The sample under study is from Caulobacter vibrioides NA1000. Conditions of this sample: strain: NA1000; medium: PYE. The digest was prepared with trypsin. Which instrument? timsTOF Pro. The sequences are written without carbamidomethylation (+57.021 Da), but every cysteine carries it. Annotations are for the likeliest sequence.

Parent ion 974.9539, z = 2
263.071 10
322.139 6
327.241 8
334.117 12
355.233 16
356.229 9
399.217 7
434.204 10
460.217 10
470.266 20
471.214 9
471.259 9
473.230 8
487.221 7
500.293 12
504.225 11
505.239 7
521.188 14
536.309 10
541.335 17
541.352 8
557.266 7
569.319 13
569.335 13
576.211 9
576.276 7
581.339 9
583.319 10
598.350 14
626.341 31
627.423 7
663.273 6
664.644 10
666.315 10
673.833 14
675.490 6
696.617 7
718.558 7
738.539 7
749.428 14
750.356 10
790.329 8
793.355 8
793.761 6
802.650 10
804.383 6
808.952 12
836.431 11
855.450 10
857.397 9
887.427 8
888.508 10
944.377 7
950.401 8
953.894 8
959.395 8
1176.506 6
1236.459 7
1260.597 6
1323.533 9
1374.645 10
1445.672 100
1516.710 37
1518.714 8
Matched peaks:
504.23	y5
1323.53	y13
355.23	b4
470.27	b5
569.34	b6
626.34	b7
1260.60	b13
1374.65	b14
1445.67	b15
1516.71	b16
557.27	y6-H2O
836.43	b9-H2O
327.24	a4
541.34	a6
Matches: {"ALGLDVGPMSGFDNAAVDAE": "more likely than not, 80%", "none of these": "less likely, 20%"}
Precursor neutral mass: 1947.893 Da